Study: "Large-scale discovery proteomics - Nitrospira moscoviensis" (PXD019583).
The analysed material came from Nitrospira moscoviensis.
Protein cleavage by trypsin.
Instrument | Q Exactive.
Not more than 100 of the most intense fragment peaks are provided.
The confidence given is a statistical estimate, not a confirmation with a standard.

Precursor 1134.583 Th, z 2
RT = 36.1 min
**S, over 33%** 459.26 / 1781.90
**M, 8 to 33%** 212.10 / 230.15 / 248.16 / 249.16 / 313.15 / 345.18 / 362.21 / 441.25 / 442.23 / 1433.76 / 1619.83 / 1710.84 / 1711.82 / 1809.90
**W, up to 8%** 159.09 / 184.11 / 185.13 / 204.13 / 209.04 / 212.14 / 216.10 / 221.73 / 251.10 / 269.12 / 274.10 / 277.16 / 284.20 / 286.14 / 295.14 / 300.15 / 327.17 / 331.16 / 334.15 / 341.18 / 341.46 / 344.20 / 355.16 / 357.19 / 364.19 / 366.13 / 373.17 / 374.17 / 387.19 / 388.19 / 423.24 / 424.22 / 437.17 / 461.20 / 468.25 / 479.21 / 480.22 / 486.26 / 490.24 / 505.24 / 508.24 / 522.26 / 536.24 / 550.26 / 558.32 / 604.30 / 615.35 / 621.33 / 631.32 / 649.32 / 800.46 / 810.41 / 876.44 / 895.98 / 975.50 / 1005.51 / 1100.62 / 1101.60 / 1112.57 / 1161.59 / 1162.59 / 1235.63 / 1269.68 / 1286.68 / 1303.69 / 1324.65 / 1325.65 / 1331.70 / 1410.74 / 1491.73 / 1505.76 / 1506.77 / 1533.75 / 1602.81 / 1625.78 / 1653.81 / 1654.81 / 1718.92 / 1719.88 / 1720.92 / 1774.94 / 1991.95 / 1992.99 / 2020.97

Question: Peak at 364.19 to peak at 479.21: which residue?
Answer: Observed difference: 115.02. Matching residue: aspartate (D). Residue mass: 115.03.

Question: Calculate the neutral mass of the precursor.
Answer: In daltons, 2267.151, from (m/z − 1.00728) × 2.

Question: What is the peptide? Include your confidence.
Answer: LYSDAVWFWRISEGVPNTK
Reliability: very high

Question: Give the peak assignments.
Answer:
Imm-W	159.09
internal PN-CO	184.11
internal PN	212.10
internal NT	216.10
y2-H2O+	230.15
y2+	248.16
a2+	249.16
internal YS	251.10
internal SDA	274.10
b2+	277.16
internal DAV	286.14
internal PNT-H2O	295.14
internal PNT	313.15
internal WF	334.15
y3-H2O+	344.20
y3-NH3+	345.18
internal AVW	357.19
y3+	362.21
b3+	364.19
internal YSD	366.13
internal SDAV	373.17
internal ISEG	387.19
internal YSDA	437.17
y4-H2O+	441.25
y4-NH3+	442.23
y4+	459.26
b4-H2O+	461.20
b4+	479.21
a5+	522.26
b5+	550.26
y5+	558.32
y6+	615.35
b6-H2O+	631.32
b6+	649.32
y13++	810.41
y10+	1100.62
y11-NH3+	1269.68
y11+	1286.68
b10+	1324.65
b10+ isotope	1325.65
y12+	1433.76
b12-H2O+	1506.77
y13-NH3+	1602.81
y13+	1619.83
b13+	1653.81
b13+ isotope	1654.81
b14+	1710.84
y14+	1718.92
a15+	1781.90
b15+	1809.90
a17+	1992.99
b17+	2020.97